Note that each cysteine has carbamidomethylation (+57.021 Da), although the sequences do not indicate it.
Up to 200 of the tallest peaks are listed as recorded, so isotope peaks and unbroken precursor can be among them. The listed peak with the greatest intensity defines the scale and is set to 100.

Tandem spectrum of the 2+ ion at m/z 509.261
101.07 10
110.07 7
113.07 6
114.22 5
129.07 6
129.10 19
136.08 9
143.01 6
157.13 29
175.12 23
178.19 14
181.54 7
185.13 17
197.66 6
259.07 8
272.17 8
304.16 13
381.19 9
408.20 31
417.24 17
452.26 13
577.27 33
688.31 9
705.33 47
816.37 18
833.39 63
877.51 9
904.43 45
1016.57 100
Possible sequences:
- LAQQCLER [confident, 99%]
Molecular formula: C41H72N14O14S
Theoretical neutral mass: 1016.5073 Da
Backbone bonds with an ion: 7 of 7
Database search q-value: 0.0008
Order not fixed by the main ion series: none
Fragment ions:
101.07: immonium Q
157.13: a2
175.12: y1
185.13: b2
304.16: y2
408.20: y6-H2O 2+
417.24: y3
577.27: y4
688.31: y5-NH3
705.33: y5
816.37: y6-NH3
833.39: y6
904.43: y7

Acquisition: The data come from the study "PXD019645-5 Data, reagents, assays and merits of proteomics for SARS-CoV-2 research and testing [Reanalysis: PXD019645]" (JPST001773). The protease used was trypsin. MS instrument: Orbitrap Fusion Lumos.